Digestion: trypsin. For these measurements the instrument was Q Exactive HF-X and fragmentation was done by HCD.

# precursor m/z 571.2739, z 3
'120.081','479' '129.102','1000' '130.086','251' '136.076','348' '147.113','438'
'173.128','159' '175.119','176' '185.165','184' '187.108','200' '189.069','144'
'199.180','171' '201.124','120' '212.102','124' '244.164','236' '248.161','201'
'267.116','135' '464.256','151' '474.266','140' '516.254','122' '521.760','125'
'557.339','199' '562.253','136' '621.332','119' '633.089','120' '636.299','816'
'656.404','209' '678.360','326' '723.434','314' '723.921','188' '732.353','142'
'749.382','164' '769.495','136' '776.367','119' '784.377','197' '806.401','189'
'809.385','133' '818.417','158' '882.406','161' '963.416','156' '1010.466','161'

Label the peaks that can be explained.
147.113 [y1] | 248.161 [y2] | 464.256 [y4] | 636.299 [y6] | 749.382 [y7] | 806.401 [y8] | 784.377 [y14++] | 516.254 [b5] | 963.416 [b9] | 129.102 [y1-H2O] | 130.086 [y1-NH3] | 562.253 [y5-NH3] | 732.353 [y7-NH3] | 120.081 [immonium F]

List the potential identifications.
1) GSSQREFNGLGDCLTK, 99%

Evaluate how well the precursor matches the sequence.
Error +0.2 ppm vs. calculated m/z 571.2738.

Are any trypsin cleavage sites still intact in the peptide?
Yes, 1; the enzyme did not cut after R5.

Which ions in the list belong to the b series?
b5 and b9.

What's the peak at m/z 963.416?
That's b9 at m/z 963.416, in other words the first 9 residues (GSSQREFNG), charge 1+.